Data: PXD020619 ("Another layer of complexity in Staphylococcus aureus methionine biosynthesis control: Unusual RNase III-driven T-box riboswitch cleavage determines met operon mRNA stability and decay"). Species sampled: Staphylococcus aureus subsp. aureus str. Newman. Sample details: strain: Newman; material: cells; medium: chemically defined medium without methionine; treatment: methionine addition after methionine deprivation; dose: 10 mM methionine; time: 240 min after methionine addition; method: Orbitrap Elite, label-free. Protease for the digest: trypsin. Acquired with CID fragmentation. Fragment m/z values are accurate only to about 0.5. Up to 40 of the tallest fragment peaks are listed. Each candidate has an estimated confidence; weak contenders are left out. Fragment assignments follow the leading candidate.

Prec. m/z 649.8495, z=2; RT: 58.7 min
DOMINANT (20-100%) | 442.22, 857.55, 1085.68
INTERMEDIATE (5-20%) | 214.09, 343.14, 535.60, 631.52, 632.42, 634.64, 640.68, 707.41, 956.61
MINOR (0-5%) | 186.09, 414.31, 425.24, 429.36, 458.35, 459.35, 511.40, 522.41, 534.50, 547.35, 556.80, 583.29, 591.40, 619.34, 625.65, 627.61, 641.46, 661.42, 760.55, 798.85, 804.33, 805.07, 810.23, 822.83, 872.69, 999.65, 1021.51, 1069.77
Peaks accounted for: 857.55 is y7, 1085.68 is y9, 442.22 is b4, 343.14 is b3, 956.61 is y8, 640.68 is parent-H2O++, 214.09 is b2, 707.41 is b7-H2O, 511.40 is a5, 661.42 is y5, 414.31 is a4, 522.41 is b5-NH3, 425.24 is b4-NH3, 186.09 is a2, 760.55 is y6
Best candidate: NVEVPVSQLE[+57.0215]K - tentative, 55% or NVEVPVSQLEK[+57.0215] - doubtful, 15% or something else - doubtful, 30%
The doubt is over which residue is modified.